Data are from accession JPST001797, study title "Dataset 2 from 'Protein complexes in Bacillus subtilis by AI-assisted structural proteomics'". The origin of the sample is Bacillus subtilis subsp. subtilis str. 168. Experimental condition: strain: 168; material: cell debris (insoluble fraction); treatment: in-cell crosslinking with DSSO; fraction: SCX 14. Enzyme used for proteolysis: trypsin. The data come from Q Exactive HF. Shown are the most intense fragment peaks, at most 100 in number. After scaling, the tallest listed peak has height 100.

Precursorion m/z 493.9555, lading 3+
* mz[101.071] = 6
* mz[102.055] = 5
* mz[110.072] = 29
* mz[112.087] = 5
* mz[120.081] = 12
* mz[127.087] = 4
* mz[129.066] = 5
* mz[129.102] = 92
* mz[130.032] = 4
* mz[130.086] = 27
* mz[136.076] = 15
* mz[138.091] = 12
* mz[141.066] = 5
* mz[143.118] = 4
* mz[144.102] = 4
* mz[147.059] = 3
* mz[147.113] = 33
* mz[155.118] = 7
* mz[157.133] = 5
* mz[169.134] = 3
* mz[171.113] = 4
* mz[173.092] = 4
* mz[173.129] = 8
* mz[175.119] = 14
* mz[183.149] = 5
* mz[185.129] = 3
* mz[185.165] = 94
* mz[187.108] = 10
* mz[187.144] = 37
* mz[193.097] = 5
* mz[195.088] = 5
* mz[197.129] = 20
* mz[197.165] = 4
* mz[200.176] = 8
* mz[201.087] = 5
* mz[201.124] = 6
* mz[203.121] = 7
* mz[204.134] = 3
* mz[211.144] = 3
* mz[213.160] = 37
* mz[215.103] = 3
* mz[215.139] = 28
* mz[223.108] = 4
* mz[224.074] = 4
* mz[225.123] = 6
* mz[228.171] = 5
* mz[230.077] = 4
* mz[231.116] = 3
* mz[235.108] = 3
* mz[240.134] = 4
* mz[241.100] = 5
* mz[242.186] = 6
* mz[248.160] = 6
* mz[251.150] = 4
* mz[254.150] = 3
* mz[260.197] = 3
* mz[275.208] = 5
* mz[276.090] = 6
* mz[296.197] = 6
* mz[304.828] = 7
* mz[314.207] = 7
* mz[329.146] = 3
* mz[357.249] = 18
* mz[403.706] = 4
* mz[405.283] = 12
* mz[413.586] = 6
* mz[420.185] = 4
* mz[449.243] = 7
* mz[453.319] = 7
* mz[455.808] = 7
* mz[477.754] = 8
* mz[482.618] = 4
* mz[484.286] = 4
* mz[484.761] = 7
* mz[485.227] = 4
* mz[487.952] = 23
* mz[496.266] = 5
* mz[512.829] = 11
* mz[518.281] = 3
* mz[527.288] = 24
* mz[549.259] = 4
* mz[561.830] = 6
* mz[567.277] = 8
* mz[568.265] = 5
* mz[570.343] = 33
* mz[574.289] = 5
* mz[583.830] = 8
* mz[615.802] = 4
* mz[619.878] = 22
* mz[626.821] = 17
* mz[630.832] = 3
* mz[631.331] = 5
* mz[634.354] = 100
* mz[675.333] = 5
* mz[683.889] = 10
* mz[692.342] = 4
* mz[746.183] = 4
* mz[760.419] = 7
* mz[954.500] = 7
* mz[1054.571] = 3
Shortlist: {"LVTIVGHGAEEVKK": "99%"}
Precursor mass error: -0.7 ppm | Bond coverage: 9 of 13 | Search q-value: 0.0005 | Protein: Bifunctional protein GlmU (glmU, P14192) | Location: 49-62 | Protein's organism: Bacillus subtilis | Residues whose order the peaks leave open: G8-V12
Peaks accounted for: internal GA-CO (101.071), E immonium (102.055), H immonium (110.072), internal GA (129.066), y1-H2O (129.102), y1-NH3 (130.086), y1 (147.113), internal AE-CO (173.092), internal VT-CO (173.129), a2 (185.165), internal TI-CO (187.144), internal GH (195.088), internal TI-H2O (197.129), internal VK-CO (200.176), internal AE (201.087), internal VT (201.124), b2 (213.160), internal TI (215.139), internal VK (228.171), y2 (275.208), b3-H2O (296.197), b3 (314.207), y3-NH3 (357.249), y8^2 (449.243), y9^2 (477.754), parent-H2O^3 (487.952), y10-H2O^2 (518.281), y10^2 (527.288), y11^2 (583.830), y12^2 (634.354), y13^2 (683.889), y7 (760.419), y9 (954.500)